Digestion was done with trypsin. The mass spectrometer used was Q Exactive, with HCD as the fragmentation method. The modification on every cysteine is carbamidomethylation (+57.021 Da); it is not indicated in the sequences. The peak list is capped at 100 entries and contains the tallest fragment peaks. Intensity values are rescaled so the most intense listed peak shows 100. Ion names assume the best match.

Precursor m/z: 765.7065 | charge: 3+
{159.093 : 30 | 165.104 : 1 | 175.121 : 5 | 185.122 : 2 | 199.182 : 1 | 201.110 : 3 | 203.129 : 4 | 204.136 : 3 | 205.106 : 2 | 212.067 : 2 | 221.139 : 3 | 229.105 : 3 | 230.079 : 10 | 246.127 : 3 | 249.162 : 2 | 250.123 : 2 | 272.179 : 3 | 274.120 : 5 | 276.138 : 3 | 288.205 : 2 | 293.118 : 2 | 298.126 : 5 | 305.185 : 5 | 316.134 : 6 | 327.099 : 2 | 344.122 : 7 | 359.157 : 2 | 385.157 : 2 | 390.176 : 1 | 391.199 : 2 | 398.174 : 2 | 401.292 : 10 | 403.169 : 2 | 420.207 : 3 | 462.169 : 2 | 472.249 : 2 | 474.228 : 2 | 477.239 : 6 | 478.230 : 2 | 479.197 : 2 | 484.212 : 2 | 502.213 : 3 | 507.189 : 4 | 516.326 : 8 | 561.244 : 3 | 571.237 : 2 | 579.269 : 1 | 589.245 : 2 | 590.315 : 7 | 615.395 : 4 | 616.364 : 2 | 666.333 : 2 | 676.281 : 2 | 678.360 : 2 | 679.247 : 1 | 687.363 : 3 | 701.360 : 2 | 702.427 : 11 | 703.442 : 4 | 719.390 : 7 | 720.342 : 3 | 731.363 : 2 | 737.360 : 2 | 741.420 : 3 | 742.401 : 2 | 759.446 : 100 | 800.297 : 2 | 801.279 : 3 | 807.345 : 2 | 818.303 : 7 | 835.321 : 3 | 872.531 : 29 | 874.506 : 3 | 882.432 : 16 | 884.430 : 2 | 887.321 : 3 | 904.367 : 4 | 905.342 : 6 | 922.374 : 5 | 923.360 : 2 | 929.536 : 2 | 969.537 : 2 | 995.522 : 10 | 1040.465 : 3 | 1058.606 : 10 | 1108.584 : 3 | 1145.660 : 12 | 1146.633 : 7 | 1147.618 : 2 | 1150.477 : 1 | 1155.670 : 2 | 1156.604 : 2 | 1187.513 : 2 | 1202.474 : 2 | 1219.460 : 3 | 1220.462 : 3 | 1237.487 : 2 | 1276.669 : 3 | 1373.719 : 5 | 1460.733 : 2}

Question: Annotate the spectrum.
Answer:
| m/z | ion |
|---|---|
| 175.121 | y1 +R |
| 288.205 | y2 +L |
| 401.292 | y3 +I |
| 516.326 | y4 +D |
| 615.395 | y5 +V |
| 702.427 | y6 +S |
| 759.446 | y7 +G |
| 872.531 | y8 +I |
| 1058.606 | y9 +W |
| 1145.660 | y10 +S |
| 1276.669 | y11 +M |
| 1373.719 | y12 +P |
| 687.363 | y12++ |
| 1460.733 | y13 +S |
| 230.079 | b2 +DN |
| 344.122 | b3 +N |
| 507.189 | b4 +Y |
| 679.247 | b6 +GD |
| 835.321 | b8 +GV |
| 922.374 | b9 +S |
| 1150.477 | b11 +PM |
| 1237.487 | b12 +S |
| 741.420 | y7-H2O |
| 742.401 | y7-NH3 |
| 678.360 | y12-H2O++ |
| 212.067 | b2-H2O |
| 327.099 | b3-NH3 |
| 818.303 | b8-NH3 |
| 904.367 | b9-H2O |
| 905.342 | b9-NH3 |
| 1219.460 | b12-H2O |
| 1220.462 | b12-NH3 |
| 246.127 | int(SW-CO) |
| 274.120 | int(SW) |
| 298.126 | int(SPM-H2O) |
| 316.134 | int(SPM) |
| 359.157 | int(DGVS) |
| 403.169 | int(SPMS) |
| 502.213 | int(PMSW) |
| 159.093 | immonium W |

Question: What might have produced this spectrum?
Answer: DNNYGDGVSPMSWIGSVDILR [very high, 99%]

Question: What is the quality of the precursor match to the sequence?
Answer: The calculated m/z is 765.6952, so the error is +14.8 ppm.